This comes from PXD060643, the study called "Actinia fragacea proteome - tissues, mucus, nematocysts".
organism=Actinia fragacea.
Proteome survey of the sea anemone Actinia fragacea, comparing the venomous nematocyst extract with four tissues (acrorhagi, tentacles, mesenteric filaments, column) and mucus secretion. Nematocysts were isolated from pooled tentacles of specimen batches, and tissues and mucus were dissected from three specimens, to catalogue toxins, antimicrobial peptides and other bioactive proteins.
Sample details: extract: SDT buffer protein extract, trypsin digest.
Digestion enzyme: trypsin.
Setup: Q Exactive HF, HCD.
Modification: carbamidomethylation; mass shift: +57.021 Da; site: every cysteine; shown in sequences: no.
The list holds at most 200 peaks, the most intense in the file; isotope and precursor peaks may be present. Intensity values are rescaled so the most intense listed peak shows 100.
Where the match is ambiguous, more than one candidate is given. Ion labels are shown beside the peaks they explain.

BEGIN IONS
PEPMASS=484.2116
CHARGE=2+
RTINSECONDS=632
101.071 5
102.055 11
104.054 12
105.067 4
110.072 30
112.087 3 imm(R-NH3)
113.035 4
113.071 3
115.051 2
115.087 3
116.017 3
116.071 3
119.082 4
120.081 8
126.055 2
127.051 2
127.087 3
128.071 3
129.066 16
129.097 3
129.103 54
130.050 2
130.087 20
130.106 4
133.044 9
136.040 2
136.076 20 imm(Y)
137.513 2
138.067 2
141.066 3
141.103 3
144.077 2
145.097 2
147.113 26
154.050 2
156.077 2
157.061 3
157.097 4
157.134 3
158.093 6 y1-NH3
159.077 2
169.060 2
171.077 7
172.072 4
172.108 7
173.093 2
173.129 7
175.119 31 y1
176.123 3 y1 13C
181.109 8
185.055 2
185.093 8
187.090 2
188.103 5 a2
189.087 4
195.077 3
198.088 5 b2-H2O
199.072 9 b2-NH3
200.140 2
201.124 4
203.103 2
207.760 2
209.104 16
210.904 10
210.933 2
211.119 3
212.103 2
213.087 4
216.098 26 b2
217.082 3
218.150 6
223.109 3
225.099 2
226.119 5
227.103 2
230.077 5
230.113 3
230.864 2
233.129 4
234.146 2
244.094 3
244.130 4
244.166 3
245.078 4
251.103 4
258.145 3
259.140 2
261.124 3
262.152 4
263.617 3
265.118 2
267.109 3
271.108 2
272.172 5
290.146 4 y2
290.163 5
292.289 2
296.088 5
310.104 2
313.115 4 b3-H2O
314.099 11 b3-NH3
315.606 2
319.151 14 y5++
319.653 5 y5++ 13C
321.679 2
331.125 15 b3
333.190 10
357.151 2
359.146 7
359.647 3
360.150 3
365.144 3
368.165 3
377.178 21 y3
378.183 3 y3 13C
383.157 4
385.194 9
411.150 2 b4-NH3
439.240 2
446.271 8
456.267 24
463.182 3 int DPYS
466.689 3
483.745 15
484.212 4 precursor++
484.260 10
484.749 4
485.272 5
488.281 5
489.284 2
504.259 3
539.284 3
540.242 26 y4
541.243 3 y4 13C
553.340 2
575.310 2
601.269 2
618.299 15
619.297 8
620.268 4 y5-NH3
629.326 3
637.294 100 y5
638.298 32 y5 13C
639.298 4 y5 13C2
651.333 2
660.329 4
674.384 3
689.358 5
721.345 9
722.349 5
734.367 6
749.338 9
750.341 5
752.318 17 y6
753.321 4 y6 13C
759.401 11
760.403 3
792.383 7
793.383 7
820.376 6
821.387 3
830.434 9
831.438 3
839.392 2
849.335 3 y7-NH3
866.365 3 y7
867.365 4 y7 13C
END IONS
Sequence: TNDPYSDR (confident)
Formula: C39H58N12O17; Theoretical neutral mass: 966.4043 Da; Error: +4.5 ppm; Backbone bonds with an ion: 7 of 7; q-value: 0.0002; Protein match: Caspase-3-like isoform X1 (LOC116303938, A0A6P8IR53); Neutral mass: 966.409 Da; Residues the ladder does not order: none
Probable co-eluting peptide: ARFENMAK (2+, m/z 483.75): y1 147.113, y2 218.150, b4 504.259, b5 618.299, b6 749.338, b7 820.376